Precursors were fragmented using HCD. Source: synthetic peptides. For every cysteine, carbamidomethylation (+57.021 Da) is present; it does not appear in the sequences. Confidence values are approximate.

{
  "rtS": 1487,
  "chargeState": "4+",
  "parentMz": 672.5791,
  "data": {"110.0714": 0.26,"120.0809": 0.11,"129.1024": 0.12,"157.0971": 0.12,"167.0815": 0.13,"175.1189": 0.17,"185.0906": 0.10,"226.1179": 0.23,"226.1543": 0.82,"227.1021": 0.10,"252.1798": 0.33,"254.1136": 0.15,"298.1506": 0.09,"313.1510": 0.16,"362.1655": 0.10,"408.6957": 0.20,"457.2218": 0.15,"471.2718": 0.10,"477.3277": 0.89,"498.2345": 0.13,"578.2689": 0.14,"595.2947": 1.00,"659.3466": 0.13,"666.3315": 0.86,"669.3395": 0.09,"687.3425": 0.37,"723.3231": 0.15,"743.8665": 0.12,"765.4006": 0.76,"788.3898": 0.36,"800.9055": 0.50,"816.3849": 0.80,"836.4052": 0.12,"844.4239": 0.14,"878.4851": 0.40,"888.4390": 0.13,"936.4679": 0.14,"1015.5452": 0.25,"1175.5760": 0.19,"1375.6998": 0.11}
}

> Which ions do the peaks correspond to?
175.1189 y1 +R
595.2947 y5
298.1506 y5^2
666.3315 y6 +A
765.4006 y7 +V
878.4851 y8 +L
1015.5452 y9 +H
1175.5760 y10 +C
1375.6998 y12 +SL
800.9055 y14^2 +PQ
844.4239 y15^2 +S
936.4679 y17^2 +PS
471.2718 b4
687.3425 b6 +SE
816.3849 b7 +E
408.6957 b7^2
457.2218 b8^2 +P
578.2689 y5-17
743.8665 y13-17^2
659.3466 a6
788.3898 a7
157.0971 int(PS-28)
167.0815 int(PS-18)
185.0906 int(PS)
226.1179 int(PQ)
227.1021 int(EP)
313.1510 int(SPQ)
723.3231 int(PQSLCH)
110.0714 imm H

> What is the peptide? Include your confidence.
KRGESEEPSSPQSLCHLVAPGHER
Conf.: confident

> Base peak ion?
m/z 595.2947 represents y5, namely the last 5 residues (PGHER), charge 1+.